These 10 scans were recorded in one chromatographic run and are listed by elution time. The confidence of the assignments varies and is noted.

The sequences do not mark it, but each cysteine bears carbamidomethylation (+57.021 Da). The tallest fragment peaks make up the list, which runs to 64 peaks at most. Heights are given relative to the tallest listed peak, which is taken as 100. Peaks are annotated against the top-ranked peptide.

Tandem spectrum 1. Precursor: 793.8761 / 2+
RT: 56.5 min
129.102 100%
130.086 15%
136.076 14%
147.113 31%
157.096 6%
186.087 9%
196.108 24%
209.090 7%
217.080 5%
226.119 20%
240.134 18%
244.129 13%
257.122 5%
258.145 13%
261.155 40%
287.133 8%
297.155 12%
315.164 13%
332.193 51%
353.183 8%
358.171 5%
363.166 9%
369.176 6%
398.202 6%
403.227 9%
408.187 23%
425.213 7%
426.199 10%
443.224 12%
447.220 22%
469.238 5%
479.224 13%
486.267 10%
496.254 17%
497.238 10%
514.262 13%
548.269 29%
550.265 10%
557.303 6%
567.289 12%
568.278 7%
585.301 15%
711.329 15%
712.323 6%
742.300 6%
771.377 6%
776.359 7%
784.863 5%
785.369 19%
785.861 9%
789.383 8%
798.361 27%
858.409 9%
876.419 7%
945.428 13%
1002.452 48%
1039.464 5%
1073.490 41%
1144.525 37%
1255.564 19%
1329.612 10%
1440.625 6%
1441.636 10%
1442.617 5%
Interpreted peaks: y1 (147.11), y2 (261.16), y3 (332.19), y4 (447.22), y5 (548.27), y6 (711.33), y7 (798.36), y8 (945.43), y9 (1002.45), y10 (1073.49), y11 (1144.53), y13 (1329.61), b1 (157.10), b2 (258.15), b3 (315.16), b4 (443.22), b5 (514.26), b6 (585.30), b8 (789.38), b9 (876.42), b12 (1255.56), b14 (1440.63), y1-17 (130.09), y2-17 (244.13), b2-18 (240.13), b3-18 (297.16), b4-18 (425.21), b4-17 (426.20), b5-18 (496.25), b5-17 (497.24), b6-18 (567.29), b6-17 (568.28), b8-18 (771.38), b9-18 (858.41), a1 (129.10), a5 (486.27), a6 (557.30), parent-18^2 (784.86), parent-17^2 (785.37), internal-GQ (186.09), internal-TD (217.08), internal-GQA (257.12), internal-TGQ (287.13), internal-TGQA (358.17), internal-AGFS (363.17), imm. Y (136.08), b14 isotope (1441.64)
Putative IDs:
1. (fo)-KTGQAAGFSYTDANK [very likely, 90%]
PTMs: formylation on the N-terminus
Precursor mass error: +0.2 ppm
Matched intensity: 83%
Bond coverage: 14 of 14

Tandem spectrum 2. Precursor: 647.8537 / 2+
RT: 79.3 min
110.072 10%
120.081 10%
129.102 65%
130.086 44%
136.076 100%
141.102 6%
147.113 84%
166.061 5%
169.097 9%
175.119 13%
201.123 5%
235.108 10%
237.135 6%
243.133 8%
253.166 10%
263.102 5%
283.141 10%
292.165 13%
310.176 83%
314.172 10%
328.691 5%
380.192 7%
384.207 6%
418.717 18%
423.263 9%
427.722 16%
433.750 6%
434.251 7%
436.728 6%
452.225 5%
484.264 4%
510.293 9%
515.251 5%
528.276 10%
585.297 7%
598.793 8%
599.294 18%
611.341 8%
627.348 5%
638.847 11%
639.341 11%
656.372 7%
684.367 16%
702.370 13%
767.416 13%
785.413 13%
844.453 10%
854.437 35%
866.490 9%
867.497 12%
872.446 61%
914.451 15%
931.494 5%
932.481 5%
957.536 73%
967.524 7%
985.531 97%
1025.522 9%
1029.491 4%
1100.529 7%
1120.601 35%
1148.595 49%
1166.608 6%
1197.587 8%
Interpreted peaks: y1 (147.11), y2 (310.18), y3 (423.26), y4 (510.29), y5 (611.34), y9 (1025.52), b4 (528.28), b5 (585.30), b6 (684.37), b7 (785.41), b8 (872.45), b8^2 (436.73), b9 (985.53), b10 (1148.60), y1-18 (129.10), y1-17 (130.09), y2-18 (292.17), b2-17 (253.17), b7-18^2 (384.21), b8-18 (854.44), b8-18^2 (427.72), b9-18 (967.52), b9-18^2 (484.26), a6 (656.37), a8 (844.45), a9 (957.54), a10 (1120.60), parent-18^2 (638.85), parent-17^2 (639.34), internal-VT (201.12), imm. Y (136.08)
Putative IDs:
1. IREEGVTSLYK [near certain, 99%]
PTMs: none
Precursor mass error: -0.0 ppm
Matched intensity: 76%
Bond coverage: 8 of 10
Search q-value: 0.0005

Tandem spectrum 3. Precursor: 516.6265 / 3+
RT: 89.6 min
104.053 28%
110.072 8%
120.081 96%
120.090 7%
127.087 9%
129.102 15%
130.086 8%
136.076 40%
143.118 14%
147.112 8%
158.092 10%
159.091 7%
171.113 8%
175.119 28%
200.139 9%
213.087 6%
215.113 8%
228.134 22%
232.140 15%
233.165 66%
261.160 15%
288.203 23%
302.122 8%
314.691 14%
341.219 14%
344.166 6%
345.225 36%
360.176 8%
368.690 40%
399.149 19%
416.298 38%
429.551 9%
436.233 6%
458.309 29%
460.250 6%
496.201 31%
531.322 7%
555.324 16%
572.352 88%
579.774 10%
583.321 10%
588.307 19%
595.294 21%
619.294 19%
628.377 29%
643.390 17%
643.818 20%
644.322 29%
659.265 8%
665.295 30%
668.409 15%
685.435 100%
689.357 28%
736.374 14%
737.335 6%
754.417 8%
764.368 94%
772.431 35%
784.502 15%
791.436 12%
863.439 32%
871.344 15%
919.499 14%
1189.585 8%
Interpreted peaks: y1 (175.12), y2 (232.14), y3 (345.23), y4 (458.31), y5 (572.35), y6 (685.44), y7 (784.50), b2 (171.11), b4 (436.23), b6 (665.30), b7 (764.37), b8 (863.44), y1-17 (158.09), y2-17 (215.11), y5-17 (555.32), y6-17 (668.41), a2 (143.12), a7 (736.37), internal-INL (341.22), imm. H (110.07)
Putative IDs:
1. AVQHS(fo)NVVINLIGR [very likely, 85%]
PTMs: formylation on S5
Precursor mass error: -0.2 ppm
Matched intensity: 40%
Bond coverage: 10 of 13
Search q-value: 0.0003

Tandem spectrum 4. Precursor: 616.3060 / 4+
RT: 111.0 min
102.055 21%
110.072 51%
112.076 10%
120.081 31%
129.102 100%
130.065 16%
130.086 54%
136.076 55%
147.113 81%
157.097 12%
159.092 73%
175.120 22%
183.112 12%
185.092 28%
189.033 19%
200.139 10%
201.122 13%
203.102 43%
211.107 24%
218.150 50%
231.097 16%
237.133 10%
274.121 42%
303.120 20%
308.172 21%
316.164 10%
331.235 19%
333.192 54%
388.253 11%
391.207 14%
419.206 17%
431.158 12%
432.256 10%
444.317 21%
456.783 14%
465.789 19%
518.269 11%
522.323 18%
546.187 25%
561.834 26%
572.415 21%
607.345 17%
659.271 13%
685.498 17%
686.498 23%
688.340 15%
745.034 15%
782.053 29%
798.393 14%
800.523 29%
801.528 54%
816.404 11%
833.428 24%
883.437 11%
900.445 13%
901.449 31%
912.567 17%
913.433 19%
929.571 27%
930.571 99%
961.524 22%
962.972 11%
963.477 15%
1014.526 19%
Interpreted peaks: y1 (147.11), y2 (333.19), y3 (432.26), y6 (833.43), y7 (961.52), y12^2 (798.39), y14^2 (913.43), y15^2 (962.97), b2 (231.10), y1-18 (129.10), y1-17 (130.09), y2-17 (316.16), y5-17 (688.34), y6-17 (816.40), a1 (102.06), a2 (203.10), internal-GLH (308.17), imm. H (110.07), imm. Y (136.08), imm. W (159.09), y15^2 isotope (963.48)
Putative IDs:
1. (fo)-TTGLHVTEYEDNLKQSWVWK [long shot, 20%]
2. TT(fo)GLHVTEYEDNLKQSWVWK [long shot, 10%]
3. T(fo)TGLHVTEYEDNLKQSWVWK [long shot, 5%]

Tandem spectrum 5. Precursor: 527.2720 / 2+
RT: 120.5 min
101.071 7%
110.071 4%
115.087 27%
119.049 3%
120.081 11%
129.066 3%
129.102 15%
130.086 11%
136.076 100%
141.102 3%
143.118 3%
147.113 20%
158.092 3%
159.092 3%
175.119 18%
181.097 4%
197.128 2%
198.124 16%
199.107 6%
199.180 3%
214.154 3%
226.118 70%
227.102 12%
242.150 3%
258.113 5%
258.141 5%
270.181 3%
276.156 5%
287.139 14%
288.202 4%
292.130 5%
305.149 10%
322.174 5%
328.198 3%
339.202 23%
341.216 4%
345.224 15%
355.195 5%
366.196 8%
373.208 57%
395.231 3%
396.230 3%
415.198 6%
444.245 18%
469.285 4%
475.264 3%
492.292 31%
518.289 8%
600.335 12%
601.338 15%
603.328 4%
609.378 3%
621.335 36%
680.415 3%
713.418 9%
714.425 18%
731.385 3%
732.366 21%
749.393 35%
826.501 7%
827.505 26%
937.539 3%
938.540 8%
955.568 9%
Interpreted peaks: y1 (175.12), y2 (288.20), y3 (345.22), y4 (492.29), y5 (621.34), y6 (749.39), b2 (305.15), y1-17 (158.09), y3-17 (328.20), y4-17 (475.26), y5-18 (603.33), y6-18 (731.39), y6-17 (732.37), y6-18^2 (366.20), b2-18 (287.14), b3-18 (415.20), internal-YQ (292.13), imm. Q (101.07), imm. F (120.08), imm. Y (136.08)
Putative IDs:
1. (fo)-LYQEFGIR [very likely, 85%]
PTMs: formylation on the N-terminus
Precursor mass error: +0.3 ppm
Matched intensity: 42%
Bond coverage: 6 of 7
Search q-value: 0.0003

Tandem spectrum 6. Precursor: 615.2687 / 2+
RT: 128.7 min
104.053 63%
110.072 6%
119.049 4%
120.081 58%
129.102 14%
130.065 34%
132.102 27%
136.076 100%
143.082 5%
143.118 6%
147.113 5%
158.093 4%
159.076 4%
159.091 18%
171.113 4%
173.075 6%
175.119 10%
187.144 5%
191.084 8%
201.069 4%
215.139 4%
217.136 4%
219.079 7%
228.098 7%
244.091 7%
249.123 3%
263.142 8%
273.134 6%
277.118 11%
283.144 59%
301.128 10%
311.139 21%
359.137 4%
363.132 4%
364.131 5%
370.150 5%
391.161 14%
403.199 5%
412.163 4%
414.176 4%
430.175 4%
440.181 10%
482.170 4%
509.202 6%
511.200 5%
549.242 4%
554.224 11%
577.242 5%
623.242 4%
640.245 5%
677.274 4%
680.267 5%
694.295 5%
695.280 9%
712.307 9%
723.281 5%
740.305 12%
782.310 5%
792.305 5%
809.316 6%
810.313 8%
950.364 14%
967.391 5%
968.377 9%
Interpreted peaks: y1 (132.10), y2 (263.14), y4 (403.20), b2 (311.14), b3 (440.18), b4 (554.22), b5 (740.31), b8 (967.39), b5-17 (723.28), b6-17 (810.31), b8-17 (950.36), a2 (283.14), a5 (712.31), internal-SA (159.08), internal-S(-h2o)M-28 (173.08), internal-S(-h2o)M (201.07), internal-SAS(-h2o) (228.10), internal-EN (244.09), internal-FE-28 (249.12), internal-NW-28 (273.13), internal-FE (277.12), internal-NW (301.13), internal-SAS(-h2o)M (359.14), internal-FEN (391.16), internal-ENW-18 (412.16), internal-WSAS(-h2o) (414.18), internal-ENW (430.18), internal-FENW (577.24), imm. M (104.05), imm. F (120.08), imm. Y (136.08), imm. W (159.09)
Putative IDs:
1. YFENWSAS(-h2o)MI [likely, 70%]
2. YFENWS(-h2o)ASMI [long shot, 20%]

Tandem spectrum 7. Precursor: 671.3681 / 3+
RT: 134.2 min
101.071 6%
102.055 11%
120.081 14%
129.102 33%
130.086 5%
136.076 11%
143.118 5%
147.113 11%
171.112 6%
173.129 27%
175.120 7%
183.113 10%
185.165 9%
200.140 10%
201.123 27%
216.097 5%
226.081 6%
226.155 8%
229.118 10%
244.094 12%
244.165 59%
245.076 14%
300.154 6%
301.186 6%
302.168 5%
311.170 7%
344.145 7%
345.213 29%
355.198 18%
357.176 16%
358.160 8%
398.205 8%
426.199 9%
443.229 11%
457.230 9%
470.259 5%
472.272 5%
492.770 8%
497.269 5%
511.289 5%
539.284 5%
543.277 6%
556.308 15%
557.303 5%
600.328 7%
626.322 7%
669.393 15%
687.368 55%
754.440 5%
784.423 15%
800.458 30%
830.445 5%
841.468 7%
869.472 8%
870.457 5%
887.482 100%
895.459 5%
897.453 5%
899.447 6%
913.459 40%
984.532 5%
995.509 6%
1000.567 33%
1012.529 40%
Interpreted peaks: -
Putative IDs: unidentified

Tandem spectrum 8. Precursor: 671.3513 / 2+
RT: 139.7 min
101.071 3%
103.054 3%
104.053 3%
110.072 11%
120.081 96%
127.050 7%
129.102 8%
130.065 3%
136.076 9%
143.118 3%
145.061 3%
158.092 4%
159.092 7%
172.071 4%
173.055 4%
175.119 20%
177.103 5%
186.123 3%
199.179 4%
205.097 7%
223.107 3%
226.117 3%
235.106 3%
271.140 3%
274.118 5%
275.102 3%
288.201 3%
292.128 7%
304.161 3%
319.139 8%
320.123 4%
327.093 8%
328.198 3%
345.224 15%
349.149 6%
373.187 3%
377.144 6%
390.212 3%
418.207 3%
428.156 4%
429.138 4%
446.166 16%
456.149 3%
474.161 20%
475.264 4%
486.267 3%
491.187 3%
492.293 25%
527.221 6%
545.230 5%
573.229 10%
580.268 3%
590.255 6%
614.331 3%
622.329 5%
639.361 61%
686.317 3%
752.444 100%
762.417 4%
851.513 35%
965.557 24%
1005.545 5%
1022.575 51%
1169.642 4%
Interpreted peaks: y1 (175.12), y2 (288.20), y3 (345.22), y4 (492.29), y5 (639.36), y6 (752.44), y7 (851.51), y8 (965.56), y9 (1022.58), y10 (1169.64), b2 (173.06), b3 (320.12), b4 (377.14), b5 (491.19), b6 (590.26), y1-17 (158.09), y3-17 (328.20), y4-17 (475.26), y5-17 (622.33), y9-17 (1005.55), b5-17 (474.16), b6-17 (573.23), b7-17 (686.32), a2 (145.06), a3 (292.13), a4 (349.15), internal-GN (172.07), internal-GF-28 (177.10), internal-GF (205.10), internal-GNV (271.14), internal-FGN (319.14), internal-FGNV (418.21), imm. F (120.08)
Putative IDs:
1. N(deam)GFGNVLFFGLR [very likely, 95%]
PTMs: deamidation on N1
Precursor mass error: +0.2 ppm
Matched intensity: 79%
Bond coverage: 10 of 11
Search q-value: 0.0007

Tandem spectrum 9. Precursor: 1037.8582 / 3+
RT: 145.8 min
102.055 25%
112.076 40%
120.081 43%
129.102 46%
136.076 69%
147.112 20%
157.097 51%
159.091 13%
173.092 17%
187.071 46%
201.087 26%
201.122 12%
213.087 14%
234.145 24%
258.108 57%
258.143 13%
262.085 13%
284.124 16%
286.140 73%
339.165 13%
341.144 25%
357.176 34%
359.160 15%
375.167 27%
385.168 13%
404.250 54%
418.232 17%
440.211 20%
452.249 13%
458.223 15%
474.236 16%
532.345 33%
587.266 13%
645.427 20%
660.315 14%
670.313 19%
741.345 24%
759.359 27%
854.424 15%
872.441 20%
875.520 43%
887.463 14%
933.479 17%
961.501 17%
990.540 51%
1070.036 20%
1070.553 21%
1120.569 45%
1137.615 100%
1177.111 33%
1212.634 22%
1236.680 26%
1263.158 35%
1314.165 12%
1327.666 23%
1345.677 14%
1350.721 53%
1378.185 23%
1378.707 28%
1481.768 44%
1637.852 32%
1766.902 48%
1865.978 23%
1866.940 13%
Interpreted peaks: y1 (147.11), y2 (234.15), y4 (404.25), y5 (532.35), y6 (645.43), y8 (875.52), y9 (990.54), y10 (1137.62), y11 (1236.68), y12 (1350.72), y13 (1481.77), y14 (1637.85), y15 (1766.90), y16 (1865.98), y16^2 (933.48), y18^2 (1070.04), y19^2 (1120.57), y20^2 (1177.11), y21^2 (1212.63), y22^2 (1263.16), y23^2 (1327.67), y24^2 (1378.19), b2 (157.10), b3 (286.14), b4 (357.18), b5 (458.22), b6 (587.27), b8 (759.36), b9 (872.44), b13 (1345.68), b4-18 (339.17), b5-18 (440.21), b7-18 (670.31), b8-18 (741.35), b9-18 (854.42), a2 (129.10), a3 (258.14), internal-AT (173.09), internal-GE (187.07), internal-EA (201.09), internal-LS (201.12), internal-GEA (258.11), internal-TC (262.09), internal-LTC (375.17), internal-TCLV (474.24), imm. E (102.06), imm. F (120.08)
Putative IDs:
1. VGEATETALTCLVEK(fo)MNVFDTELKGLSK [very likely, 90%]
PTMs: formylation on K15
Precursor mass error: +0.4 ppm
Matched intensity: 81%
Bond coverage: 23 of 27
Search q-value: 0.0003

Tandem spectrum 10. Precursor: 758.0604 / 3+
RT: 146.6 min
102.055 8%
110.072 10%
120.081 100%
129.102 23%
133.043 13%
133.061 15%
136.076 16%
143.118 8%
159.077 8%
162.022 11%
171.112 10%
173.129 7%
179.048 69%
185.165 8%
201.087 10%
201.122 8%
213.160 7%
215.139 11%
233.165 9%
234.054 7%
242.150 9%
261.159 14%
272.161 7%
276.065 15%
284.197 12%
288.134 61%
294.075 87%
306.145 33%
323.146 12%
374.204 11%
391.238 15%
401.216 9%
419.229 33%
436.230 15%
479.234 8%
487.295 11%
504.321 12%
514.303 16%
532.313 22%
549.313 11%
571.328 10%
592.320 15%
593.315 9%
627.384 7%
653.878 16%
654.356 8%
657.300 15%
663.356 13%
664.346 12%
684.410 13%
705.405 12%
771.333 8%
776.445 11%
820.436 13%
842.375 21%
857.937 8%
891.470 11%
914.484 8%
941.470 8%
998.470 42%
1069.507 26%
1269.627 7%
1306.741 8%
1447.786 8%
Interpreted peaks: y1 (179.05), y2 (294.08), y5 (657.30), y7 (842.38), y9 (998.47), y10 (1069.51), y12 (1269.63), b2 (159.08), b3 (306.15), b4 (419.23), b5 (532.31), y2-18 (276.07), b3-18 (288.13), b4-18 (401.22), b5-18 (514.30), b6-18 (571.33), b7-18 (684.41), a5 (504.32), internal-LG-28 (143.12), internal-LG (171.11), internal-SL-28 (173.13), internal-AE (201.09), internal-SL (201.12), internal-FL-28 (233.17), internal-GLA (242.15), internal-FL (261.16), internal-SLA (272.16), internal-LLG (284.20), internal-ANH (323.15), internal-ANHL (436.23), imm. E (102.06), imm. H (110.07), imm. F (120.08), imm. C(cam) (133.04)
Putative IDs:
1. GTFLLGLAETSLAGVANHLLDC [near certain, 99%]
PTMs: only the fixed ones
Precursor mass error: +1.1 ppm
Matched intensity: 70%
Bond coverage: 11 of 21
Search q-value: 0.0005

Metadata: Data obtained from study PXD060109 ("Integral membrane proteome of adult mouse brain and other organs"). Sampled organism(s): Mus musculus. Proteins were subjected to digestion with trypsin.